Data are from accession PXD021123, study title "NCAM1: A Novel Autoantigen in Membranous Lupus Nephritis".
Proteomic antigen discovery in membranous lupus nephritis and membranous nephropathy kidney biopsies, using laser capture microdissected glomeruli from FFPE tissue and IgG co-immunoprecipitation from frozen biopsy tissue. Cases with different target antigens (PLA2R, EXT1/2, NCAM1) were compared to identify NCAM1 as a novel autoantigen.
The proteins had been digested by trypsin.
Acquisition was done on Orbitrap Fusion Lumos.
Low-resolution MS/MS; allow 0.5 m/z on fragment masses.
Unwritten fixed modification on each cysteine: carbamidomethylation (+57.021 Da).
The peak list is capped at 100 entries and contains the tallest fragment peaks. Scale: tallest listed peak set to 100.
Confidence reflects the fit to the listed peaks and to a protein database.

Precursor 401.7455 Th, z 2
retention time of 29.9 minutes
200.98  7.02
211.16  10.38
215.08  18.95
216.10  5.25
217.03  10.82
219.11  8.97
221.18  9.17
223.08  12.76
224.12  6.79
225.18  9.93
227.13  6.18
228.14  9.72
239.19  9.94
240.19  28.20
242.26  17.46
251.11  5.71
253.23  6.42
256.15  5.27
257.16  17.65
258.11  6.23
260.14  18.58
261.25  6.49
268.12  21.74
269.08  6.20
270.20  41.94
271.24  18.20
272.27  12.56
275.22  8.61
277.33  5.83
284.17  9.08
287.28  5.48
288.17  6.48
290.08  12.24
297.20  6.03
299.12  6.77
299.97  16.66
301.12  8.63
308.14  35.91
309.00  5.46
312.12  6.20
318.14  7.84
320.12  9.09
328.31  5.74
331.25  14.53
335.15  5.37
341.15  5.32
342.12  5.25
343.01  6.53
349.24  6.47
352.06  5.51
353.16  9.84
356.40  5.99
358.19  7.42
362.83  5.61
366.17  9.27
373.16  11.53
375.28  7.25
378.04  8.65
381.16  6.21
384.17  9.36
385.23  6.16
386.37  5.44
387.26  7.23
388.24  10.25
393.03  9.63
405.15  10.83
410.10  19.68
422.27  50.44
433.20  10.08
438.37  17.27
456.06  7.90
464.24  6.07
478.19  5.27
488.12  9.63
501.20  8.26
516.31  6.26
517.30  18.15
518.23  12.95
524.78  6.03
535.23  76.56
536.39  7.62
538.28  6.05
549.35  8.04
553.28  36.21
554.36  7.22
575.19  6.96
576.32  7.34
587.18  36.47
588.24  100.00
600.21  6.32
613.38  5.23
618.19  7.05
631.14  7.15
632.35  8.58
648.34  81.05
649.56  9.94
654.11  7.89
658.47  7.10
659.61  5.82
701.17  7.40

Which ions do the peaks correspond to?
464.24 -> y4, 535.23 -> y5 +A, 648.34 -> y6 +L, 268.12 -> b3 +GPL, 410.10 -> b5 +AA, 228.14 -> y2-H2O, 240.19 -> a3, 536.39 -> y5 iso1

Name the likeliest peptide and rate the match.
GPLAAFVK, 98%